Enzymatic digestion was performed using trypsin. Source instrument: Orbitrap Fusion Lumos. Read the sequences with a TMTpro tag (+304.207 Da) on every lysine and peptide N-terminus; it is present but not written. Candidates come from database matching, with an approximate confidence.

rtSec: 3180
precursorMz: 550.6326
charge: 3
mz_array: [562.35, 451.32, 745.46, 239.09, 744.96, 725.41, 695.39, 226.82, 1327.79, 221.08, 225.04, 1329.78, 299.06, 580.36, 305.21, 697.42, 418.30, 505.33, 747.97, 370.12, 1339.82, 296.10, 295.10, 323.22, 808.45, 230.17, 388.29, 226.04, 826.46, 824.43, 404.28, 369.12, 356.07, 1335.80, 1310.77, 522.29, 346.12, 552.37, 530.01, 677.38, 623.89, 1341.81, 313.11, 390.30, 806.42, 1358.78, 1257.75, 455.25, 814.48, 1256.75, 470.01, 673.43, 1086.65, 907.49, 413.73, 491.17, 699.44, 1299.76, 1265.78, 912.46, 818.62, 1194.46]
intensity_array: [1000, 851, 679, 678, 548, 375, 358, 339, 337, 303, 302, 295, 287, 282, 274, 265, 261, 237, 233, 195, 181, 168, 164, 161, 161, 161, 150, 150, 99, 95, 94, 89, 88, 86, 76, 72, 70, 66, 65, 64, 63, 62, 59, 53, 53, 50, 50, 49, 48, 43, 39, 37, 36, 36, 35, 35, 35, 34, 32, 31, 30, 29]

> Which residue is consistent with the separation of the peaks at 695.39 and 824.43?
That is a gap of 129.04, so it matches glutamate (E) (residue mass 129.04).

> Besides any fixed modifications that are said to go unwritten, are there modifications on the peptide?
No, none.

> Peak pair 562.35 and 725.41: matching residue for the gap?
Difference 163.06, in line with tyrosine (Y) (residue mass 163.06).

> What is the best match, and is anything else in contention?
LSGYTEDEK
Estimated confidence: confident, 99%

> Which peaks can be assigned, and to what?
  451.32 y1
  580.36 y2
  695.39 y3
  824.43 y4
  418.30 b1
  505.33 b2
  562.35 b3
  725.41 b4
  826.46 b5
  677.38 y3-H2O
  806.42 y4-H2O
  808.45 b5-H2O
  390.30 a1
  697.42 a4
  346.12 internal TED
  305.21 whole tag

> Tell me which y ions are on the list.
y1, y2, y3 and y4.